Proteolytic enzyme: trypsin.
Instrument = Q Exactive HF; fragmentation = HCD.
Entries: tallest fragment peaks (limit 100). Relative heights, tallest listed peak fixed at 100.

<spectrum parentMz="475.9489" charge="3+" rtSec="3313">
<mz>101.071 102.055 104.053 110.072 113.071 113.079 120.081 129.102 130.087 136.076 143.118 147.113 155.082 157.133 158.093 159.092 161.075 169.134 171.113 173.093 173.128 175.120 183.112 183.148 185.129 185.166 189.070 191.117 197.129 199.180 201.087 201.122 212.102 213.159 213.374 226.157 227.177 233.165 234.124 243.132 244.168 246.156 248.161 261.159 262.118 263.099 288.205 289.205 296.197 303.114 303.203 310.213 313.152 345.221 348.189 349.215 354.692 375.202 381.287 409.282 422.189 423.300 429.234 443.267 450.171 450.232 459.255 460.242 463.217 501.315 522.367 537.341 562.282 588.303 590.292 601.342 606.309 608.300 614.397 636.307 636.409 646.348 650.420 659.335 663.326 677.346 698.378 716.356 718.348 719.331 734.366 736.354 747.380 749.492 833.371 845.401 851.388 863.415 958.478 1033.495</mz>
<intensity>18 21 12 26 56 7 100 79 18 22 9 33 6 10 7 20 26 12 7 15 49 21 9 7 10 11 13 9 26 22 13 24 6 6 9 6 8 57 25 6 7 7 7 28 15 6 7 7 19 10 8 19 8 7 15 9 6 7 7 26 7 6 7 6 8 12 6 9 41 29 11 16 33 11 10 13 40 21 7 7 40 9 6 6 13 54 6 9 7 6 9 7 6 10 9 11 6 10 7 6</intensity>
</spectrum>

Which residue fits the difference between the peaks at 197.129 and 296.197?
The gap is 99.068, which matches valine (V), residue mass 99.068.

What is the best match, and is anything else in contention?
VPVIINIAEQTTK
Confidence in the match: 99%
Competing matches: nothing close

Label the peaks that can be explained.
129.102 [y1-H2O], 677.346 [y6], 606.309 [y5], 636.409 [b6], 147.113 [y1], 197.129 [b2], 409.282 [b4], 102.055 [imm(E)], 296.197 [b3], 310.213 [internal PVI], 101.071 [imm(Q)], 130.087 [y1-NH3], 537.341 [internal PVIIN], 169.134 [a2], 588.303 [y5-H2O], 522.367 [b5], 749.492 [b7], 460.242 [y4-NH3], 381.287 [a4], 248.161 [y2], 459.255 [y4-H2O], 650.420 [internal PVIINI], 423.300 [internal PVII], 659.335 [y6-H2O]
Looks chimeric with: GMNFIEATVDSNK, 3+, precursor 475.89. Ions: 189.070 [b2], 303.114 [b3], 348.189 [y3], 463.217 [y4], 562.282 [y5], 734.366 [y7], 863.415 [y8]